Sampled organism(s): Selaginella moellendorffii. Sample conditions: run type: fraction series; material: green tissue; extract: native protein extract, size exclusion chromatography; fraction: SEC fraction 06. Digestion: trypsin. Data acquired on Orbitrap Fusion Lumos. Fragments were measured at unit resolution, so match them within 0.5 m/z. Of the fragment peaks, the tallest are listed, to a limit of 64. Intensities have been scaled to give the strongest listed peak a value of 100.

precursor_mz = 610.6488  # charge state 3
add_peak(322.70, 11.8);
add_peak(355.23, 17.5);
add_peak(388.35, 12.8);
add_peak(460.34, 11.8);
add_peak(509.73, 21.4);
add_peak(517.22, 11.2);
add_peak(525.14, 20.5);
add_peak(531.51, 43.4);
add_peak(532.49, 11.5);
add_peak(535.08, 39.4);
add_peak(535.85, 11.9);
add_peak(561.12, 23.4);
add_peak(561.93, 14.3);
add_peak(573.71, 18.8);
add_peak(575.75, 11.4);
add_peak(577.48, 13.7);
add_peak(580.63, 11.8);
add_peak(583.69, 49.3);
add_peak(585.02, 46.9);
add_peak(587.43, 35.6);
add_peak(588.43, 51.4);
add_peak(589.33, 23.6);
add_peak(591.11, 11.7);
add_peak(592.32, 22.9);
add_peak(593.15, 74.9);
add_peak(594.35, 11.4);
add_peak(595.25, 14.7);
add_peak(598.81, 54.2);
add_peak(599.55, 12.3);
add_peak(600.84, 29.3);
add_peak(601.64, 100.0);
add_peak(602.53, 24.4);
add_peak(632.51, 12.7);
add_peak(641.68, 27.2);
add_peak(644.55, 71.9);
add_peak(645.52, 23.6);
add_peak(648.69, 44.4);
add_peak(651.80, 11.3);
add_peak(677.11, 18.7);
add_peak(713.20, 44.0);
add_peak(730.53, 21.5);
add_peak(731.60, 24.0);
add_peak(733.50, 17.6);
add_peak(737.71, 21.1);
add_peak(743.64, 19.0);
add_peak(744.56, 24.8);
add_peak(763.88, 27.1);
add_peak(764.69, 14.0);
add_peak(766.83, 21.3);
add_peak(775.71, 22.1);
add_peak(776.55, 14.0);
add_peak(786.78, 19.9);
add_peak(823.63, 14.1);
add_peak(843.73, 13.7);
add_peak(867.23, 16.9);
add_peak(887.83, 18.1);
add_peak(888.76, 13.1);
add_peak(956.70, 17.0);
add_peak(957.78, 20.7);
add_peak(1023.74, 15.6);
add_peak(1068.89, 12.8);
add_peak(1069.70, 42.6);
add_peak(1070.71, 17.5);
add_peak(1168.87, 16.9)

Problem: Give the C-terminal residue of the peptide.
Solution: It is lysine (K).

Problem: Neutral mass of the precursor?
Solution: The calculation (m/z − 1.00728) × 3 returns 1828.925 Da.

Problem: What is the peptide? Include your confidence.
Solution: EEM[Oxidation]EARPDLVLALAEK
Probability correct: 99%
Runners-up: none

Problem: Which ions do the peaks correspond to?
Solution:
644.55 → y6
585.02 → b10-H2O(2+)
648.69 → y12(2+)
713.20 → y13(2+)
531.51 → y5
535.08 → y10(2+)
645.52 → y6 iso1
786.78 → y14(2+)
743.64 → y7
677.11 → b12-H2O(2+)
1068.89 → y10
460.34 → y4
532.49 → y5 iso1
517.22 → b4-H2O

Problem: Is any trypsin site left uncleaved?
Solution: None were missed.

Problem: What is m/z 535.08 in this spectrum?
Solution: What appears at m/z 535.08 is y10(2+), namely the last 10 residues (PDLVLALAEK), charge 2+.

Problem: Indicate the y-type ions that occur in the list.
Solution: y4, y5, y6, y7, y10, y12, y13 and y14.